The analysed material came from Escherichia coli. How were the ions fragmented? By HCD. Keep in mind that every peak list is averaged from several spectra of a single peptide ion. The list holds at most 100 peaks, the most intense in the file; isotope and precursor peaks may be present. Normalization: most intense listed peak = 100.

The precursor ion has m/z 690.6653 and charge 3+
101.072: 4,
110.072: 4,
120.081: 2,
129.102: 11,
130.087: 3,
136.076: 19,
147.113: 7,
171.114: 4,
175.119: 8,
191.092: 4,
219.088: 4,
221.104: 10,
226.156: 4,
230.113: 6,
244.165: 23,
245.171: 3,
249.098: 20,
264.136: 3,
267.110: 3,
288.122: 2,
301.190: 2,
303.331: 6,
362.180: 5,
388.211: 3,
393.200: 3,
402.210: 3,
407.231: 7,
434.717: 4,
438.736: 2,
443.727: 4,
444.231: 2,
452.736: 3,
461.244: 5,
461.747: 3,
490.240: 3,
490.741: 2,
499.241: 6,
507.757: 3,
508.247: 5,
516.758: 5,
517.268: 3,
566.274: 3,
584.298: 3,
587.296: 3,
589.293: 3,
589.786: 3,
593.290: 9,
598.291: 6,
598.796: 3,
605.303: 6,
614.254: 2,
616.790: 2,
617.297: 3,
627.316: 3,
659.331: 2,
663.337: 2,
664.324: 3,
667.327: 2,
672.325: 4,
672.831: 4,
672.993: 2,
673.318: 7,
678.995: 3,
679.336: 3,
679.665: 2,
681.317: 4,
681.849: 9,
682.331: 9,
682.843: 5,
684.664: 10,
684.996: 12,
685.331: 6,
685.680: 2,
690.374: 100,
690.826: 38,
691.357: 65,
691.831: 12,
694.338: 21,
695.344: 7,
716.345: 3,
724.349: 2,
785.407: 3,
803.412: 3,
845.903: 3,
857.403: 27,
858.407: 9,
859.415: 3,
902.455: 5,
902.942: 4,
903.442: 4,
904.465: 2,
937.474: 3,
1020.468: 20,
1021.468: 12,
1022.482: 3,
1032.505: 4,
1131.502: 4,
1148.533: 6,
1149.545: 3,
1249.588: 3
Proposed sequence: [Acetyl]-SHLKDPTTQYYTGEYPK
Probability: 0.99
Alternatives: -
PTMs: acetylation on the N-terminus
Elemental formula: C94H136N22O31
Calculated monoisotopic mass: 2068.9742 Da
Intensity explained: 46%
Bond coverage: 12 of 16
From protein: Uncharacterized oxidoreductase YghA (yghA, P0AG84)
Identified fragments: 101.072 (imm. Q), 110.072 (imm. H), 129.102 (y1-H2O), 130.087 (y1-NH3), 136.076 (imm. Y), 147.113 (y1), 226.156 (y2-H2O), 230.113 (internal TQ), 244.165 (y2), 245.171 (y2 isotope), 249.098 (b2-H2O), 267.110 (b2), 288.122 (internal TGE), 362.180 (b3-H2O), 402.210 (b7-H2O 2+), 407.231 (y3), 452.736 (b8-H2O 2+), 516.758 (b9-H2O 2+), 517.268 (b9-H2O 2+ isotope), 593.290 (y5), 598.291 (b10-H2O 2+), 598.796 (b10-H2O 2+ isotope), 605.303 (b5-H2O), 616.790 (y10-NH3 2+), 617.297 (y10-NH3 2+ isotope), 684.664 (precursor-H2O 3+), 684.996 (precursor-H2O 3+ isotope), 685.331 (precursor-H2O 3+ 2nd isotope), 694.338 (y6), 695.344 (y6 isotope), 724.349 (y12 2+), 803.412 (b7-H2O), 845.903 (y14 2+), 857.403 (y7), 858.407 (y7 isotope), 859.415 (y7 2nd isotope), 902.455 (y15 2+), 902.942 (y15 2+ isotope), 903.442 (y15 2+ 2nd isotope), 904.465 (b8-H2O), 1020.468 (y8), 1021.468 (y8 isotope), 1022.482 (y8 2nd isotope), 1032.505 (b9-H2O), 1131.502 (y9-NH3), 1148.533 (y9), 1149.545 (y9 isotope), 1249.588 (y10)